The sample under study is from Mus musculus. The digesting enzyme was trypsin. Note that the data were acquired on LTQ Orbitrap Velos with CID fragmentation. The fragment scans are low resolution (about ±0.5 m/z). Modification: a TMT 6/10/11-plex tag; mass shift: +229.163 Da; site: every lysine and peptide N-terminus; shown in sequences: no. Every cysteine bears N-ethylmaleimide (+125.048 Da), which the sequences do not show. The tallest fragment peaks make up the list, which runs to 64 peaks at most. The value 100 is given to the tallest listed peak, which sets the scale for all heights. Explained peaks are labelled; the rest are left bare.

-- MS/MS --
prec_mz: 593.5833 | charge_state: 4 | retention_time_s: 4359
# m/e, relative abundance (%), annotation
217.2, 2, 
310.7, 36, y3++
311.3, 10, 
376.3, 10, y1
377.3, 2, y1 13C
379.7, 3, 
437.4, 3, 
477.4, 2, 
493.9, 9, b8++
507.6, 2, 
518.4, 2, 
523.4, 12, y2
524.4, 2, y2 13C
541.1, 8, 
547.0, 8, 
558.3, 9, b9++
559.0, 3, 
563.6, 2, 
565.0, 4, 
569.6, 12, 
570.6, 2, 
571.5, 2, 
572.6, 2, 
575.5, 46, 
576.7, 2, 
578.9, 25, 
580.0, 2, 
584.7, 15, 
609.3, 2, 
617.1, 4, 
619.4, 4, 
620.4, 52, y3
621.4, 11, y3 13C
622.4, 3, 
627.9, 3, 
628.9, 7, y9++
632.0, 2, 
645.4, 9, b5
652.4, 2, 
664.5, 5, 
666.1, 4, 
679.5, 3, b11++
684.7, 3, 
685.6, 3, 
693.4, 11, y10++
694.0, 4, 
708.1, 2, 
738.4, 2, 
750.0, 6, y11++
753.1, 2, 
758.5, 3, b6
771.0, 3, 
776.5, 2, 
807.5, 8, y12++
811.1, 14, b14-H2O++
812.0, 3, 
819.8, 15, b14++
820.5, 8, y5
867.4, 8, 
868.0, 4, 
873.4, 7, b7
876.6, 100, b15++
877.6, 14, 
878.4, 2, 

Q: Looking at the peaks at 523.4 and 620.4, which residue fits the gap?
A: The difference is 97.0, which corresponds to proline (P), residue mass 97.1.

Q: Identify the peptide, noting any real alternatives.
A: SLSGALDLEQNGHSLPFK
Probability correct: 99%
Could also be: none found

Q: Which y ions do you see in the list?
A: y1, y2, y3, y5, y9, y10, y11 and y12.